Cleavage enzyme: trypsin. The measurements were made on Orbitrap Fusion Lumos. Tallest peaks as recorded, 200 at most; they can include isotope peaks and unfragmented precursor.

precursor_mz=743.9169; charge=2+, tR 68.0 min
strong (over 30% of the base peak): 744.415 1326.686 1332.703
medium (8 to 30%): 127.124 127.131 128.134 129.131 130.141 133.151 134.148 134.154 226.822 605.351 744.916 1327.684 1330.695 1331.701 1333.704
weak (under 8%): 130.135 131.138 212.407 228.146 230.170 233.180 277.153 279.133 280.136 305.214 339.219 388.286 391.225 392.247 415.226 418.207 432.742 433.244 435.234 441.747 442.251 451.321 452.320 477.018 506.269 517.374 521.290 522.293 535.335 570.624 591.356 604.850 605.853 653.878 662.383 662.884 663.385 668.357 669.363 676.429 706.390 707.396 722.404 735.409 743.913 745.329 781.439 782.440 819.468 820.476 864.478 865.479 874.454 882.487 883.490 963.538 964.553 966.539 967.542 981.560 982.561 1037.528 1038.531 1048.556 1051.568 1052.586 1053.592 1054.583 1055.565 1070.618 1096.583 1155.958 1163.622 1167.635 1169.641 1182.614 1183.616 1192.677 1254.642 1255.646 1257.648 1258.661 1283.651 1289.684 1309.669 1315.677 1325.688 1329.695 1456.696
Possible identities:
* [+304.2071]-SEFITVARPY - high, 99%
PTMs: a TMTpro tag on the N-terminus
Chemical formula: C63[13C]7H108N14[15N]2O19
Precursor mass error: +2.7 ppm
Explained intensity: 34%
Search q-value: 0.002
Observed mass: 1485.819 Da
Specificity: one end was not made by the enzyme
Order taken from the database: P9-Y10
What each peak is:
reporter ion: 127.124
reporter ion: 127.131
reporter ion: 128.134
reporter ion: 129.131
reporter ion: 130.135
reporter ion: 130.141
reporter ion: 131.138
reporter ion: 133.151
reporter ion: 134.148
reporter ion: 134.154
y2+: 279.133
y2+ isotope: 280.136
whole tag: 305.214
b1+: 392.247
y3-NH3+: 418.207
y3+: 435.234
y4+: 506.269
b2+: 521.290
b2+ isotope: 522.293
b8++: 604.850
b3+: 668.357
b3+ isotope: 669.363
y6+: 706.390
y6+ isotope: 707.396
prec-NH3++: 735.409
prec++: 743.913
b4+: 781.439
y7+: 819.468
b5-H2O+: 864.478
b5+: 882.487
b5+ isotope: 883.490
b6-H2O+: 963.538
y8+: 966.539
b6+: 981.560
b6+ isotope: 982.561
b7+: 1052.586